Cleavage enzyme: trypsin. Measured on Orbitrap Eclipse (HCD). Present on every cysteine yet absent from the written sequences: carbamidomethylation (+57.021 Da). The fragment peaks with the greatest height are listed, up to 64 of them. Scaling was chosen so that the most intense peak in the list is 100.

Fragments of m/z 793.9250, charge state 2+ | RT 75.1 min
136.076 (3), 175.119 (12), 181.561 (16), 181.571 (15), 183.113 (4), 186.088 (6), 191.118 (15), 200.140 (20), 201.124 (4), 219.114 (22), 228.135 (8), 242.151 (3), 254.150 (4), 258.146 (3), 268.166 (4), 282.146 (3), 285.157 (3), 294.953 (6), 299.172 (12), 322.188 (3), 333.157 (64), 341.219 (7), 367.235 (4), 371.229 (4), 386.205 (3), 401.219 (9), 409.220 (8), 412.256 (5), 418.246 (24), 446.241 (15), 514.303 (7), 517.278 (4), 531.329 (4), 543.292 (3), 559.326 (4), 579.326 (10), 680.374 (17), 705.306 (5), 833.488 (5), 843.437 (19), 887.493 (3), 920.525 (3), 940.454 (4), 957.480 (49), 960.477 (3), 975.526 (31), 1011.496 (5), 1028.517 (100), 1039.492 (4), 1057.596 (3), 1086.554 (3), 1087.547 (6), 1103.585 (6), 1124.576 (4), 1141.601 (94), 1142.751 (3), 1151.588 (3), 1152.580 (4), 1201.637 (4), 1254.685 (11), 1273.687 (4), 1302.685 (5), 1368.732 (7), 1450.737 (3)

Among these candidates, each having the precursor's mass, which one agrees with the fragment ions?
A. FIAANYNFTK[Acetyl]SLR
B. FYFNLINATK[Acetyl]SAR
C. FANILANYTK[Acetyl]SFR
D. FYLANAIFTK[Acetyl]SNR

Final answer: C, FANILANYTK[Acetyl]SFR. Count the b and y ions that match: 2 for A, 1 for B, 15 for C and 1 for D.

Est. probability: 99%
Annotated peaks: 175.119 (y1) | 322.188 (y2) | 409.220 (y3) | 579.326 (y4) | 680.374 (y5) | 843.437 (y6) | 957.480 (y7) | 1028.517 (y8) | 1141.601 (y9) | 1254.685 (y10) | 1368.732 (y11) | 219.114 (b2) | 333.157 (b3) | 446.241 (b4) | 559.326 (b5) | 940.454 (y7-NH3) | 1011.496 (y8-NH3) | 1124.576 (y9-NH3) | 191.118 (a2) | 418.246 (a4) | 531.329 (a5) | 186.088 (int AN) | 200.140 (int NI-CO) | 228.135 (int NI) | 258.146 (int K[Acetyl]S) | 299.172 (int ANI) | 341.219 (int NIL) | 412.256 (int ANIL) | 136.076 (imm Y)
Looks chimeric with: LSLGLQPGELQYLR [z=2] - 201.124 (b2) | 371.229 (b4) | 975.526 (y8) | 1103.585 (y9) | 1273.687 (y11)